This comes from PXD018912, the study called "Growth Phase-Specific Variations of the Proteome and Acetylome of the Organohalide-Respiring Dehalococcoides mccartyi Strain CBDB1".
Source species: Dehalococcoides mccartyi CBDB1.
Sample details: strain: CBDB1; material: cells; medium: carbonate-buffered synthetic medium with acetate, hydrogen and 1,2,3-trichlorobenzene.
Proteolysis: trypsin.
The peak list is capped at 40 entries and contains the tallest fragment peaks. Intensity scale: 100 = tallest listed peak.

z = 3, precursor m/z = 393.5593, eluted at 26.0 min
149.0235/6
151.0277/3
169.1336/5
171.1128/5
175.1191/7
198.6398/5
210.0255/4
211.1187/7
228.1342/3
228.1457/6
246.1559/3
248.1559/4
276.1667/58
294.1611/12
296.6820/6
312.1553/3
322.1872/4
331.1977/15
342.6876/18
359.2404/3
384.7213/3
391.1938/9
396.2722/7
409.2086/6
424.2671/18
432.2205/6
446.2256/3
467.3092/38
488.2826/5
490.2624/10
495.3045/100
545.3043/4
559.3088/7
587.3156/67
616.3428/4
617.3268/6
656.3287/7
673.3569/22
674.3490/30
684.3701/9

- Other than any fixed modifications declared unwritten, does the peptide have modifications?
  Nope.

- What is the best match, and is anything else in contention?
  ARPVAPPVDTR 0.99

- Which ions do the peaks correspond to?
  175.1191 [y1+] | 276.1667 [y2+] | 391.1938 [y3+] | 490.2624 [y4+] | 587.3156 [y5+] | 294.1611 [y5++] | 684.3701 [y6+] | 342.6876 [y6++] | 228.1457 [b2+] | 424.2671 [b4+] | 495.3045 [b5+] | 248.1559 [b5++] | 296.6820 [b6++] | 211.1187 [b2-NH3+] | 396.2722 [a4+] | 467.3092 [a5+] | 312.1553 [internal-PVD] | 409.2086 [internal-PPVD]
Likely co-fragmented peptide: LGEEIAR, charge 2, m/z 394.22; its peaks: 171.1128 [b2+] | 246.1559 [y2+] | 359.2404 [y3+] | 488.2826 [y4+] | 617.3268 [y5+] | 674.3490 [y6+]